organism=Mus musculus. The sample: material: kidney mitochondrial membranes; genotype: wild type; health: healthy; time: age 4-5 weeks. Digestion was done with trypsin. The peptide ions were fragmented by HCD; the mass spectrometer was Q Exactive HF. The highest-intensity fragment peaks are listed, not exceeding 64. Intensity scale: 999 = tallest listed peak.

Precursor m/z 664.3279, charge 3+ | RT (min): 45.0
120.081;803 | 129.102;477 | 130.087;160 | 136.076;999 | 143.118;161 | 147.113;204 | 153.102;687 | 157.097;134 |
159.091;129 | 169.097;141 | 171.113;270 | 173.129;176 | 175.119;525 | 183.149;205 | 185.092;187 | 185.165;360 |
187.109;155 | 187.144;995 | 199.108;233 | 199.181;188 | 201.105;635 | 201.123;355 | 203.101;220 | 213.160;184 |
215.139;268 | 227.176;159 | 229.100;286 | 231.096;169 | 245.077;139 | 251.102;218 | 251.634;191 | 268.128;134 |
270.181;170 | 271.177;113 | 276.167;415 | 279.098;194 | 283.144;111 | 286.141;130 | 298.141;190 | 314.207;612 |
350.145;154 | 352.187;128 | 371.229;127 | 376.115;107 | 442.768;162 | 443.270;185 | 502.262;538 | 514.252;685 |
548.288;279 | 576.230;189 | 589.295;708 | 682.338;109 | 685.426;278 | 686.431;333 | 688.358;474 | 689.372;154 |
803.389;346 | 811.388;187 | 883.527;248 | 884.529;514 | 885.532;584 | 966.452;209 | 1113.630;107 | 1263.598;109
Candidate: TLPSTLDPAEYDVSPETR 99%
PTMs: none; Error: +4.4 ppm; Share of listed intensity explained: 37%; From protein: NADH dehydrogenase [ubiquinone] 1 beta subcomplex subunit 4 (Ndufb4, Q9CQC7); Species: Mus musculus; Termini: one end was not made by the enzyme; Order not shown by the fragments: T1-L2, P3-E10, P15-E16
Peak assignments:
imm(Y) 136.076
y1 175.119
a2 187.144
b2 215.139
y4++ 251.634
internal PST-H2O 268.128
y2 276.167
internal PST 286.141
internal PAE 298.141
y4 502.262
internal PSTLD 514.252
internal PAEYD 576.230
y5 589.295
y6 688.358
y7 803.389
y8 966.452